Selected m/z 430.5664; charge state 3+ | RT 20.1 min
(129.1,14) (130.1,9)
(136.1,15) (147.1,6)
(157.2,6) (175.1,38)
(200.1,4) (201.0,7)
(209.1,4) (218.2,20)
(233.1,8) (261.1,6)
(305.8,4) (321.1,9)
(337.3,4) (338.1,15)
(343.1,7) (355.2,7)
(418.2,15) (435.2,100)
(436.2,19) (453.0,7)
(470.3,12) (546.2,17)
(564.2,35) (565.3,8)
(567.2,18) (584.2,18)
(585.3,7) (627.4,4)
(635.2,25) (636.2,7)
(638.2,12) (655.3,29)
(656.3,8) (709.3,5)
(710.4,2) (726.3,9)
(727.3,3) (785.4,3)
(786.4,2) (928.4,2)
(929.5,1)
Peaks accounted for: {"y1 +R": 175.1, "y2 +Y": 338.1, "y3 +P": 435.2, "y3^2+": 218.2, "y4 +E": 564.2, "y5 +A": 635.2, "b3 +KLL": 355.2, "b4 +D": 470.3, "b5 +N": 584.2, "b6 +A": 655.3, "b7 +A": 726.3, "y1-18": 157.2, "y2-17": 321.1, "y3-17": 418.2, "y4-18": 546.2, "b3-18": 337.3, "b5-17": 567.2, "b7-17": 709.3, "immonium Y": 136.1, "y3 isotope": 436.2, "y4 isotope": 565.3, "b5 isotope": 585.3, "y5 isotope": 636.2, "b6 isotope": 656.3, "b7-17 isotope": 710.4, "b7 isotope": 727.3}
Suggested sequence: KLLDNAAEPYR (very high)
Precursor error: -0.1 ppm
Bonds covered: 8 of 10
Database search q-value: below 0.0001
Neutral mass: 1288.677 Da
Residues whose order the peaks leave open: K1-L3

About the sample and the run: The digest was prepared with trypsin. The instrument in this experiment was Orbitrap Fusion; ions were fragmented by HCD. Low-resolution MS/MS; allow 0.5 m/z on fragment masses.